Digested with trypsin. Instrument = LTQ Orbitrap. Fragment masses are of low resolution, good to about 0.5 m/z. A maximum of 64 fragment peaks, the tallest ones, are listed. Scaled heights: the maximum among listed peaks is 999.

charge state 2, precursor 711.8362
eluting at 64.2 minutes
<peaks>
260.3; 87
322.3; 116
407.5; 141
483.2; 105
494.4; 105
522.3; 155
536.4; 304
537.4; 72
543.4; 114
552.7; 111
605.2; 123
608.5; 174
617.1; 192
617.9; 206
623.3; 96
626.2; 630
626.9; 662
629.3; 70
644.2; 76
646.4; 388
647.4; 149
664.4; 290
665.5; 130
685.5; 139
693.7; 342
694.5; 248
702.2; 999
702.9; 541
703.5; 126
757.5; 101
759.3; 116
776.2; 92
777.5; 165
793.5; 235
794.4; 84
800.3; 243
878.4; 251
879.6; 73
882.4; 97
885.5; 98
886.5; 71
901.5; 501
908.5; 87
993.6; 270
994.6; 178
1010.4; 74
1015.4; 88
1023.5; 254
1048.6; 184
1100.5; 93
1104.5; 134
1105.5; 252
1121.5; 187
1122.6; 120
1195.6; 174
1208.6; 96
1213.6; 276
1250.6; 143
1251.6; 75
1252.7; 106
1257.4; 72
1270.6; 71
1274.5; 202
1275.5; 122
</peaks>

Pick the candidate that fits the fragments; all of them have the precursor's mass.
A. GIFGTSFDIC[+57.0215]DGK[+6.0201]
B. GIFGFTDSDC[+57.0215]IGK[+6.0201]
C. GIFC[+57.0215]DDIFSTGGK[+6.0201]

B, namely GIFGFTDSDC[+57.0215]IGK[+6.0201]. The b and y ion matches total 6 for A, 13 for B and 5 for C.

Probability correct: 0.99
Annotated peaks: 685.5 y6 | 800.3 y7 | 901.5 y8 | 1048.6 y9 | 1105.5 y10 | 1252.7 y11 | 626.9 y11++ | 522.3 b5 | 623.3 b6 | 1100.5 b10 | 1213.6 b11 | 1270.6 b12 | 1195.6 b11-H2O | 702.9 precursor-H2O++